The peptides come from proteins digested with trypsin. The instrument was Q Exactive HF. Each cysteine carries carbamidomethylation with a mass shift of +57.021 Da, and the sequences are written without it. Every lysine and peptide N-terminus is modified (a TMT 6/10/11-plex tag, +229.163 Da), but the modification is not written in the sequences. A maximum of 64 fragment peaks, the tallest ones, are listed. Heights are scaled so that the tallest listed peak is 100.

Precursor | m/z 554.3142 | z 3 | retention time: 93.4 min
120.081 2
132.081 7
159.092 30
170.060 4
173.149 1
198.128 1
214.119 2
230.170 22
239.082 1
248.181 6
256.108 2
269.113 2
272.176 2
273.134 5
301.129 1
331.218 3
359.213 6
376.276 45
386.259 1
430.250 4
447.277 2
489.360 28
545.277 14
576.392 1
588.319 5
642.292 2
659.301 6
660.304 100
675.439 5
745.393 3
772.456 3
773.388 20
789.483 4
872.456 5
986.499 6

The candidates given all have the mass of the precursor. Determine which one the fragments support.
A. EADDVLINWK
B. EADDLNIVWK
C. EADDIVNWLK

The answer is EADDIVNWLK, option C. Number of matched b and y ions: 7 for A, 7 for B and 11 for C.

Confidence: 99%
Assignments:
b4: 660.30
y1: 376.28
imm(W): 159.09
y2: 489.36
tag ion: 230.17
b5: 773.39
b3: 545.28
b1: 359.21
b7: 986.50
y3: 675.44
internal NW-CO: 273.13
b6: 872.46
y4: 789.48
b2: 430.25
a1: 331.22
a5: 745.39
y4-NH3: 772.46
internal VN: 214.12
b4-H2O: 642.29
internal NW: 301.13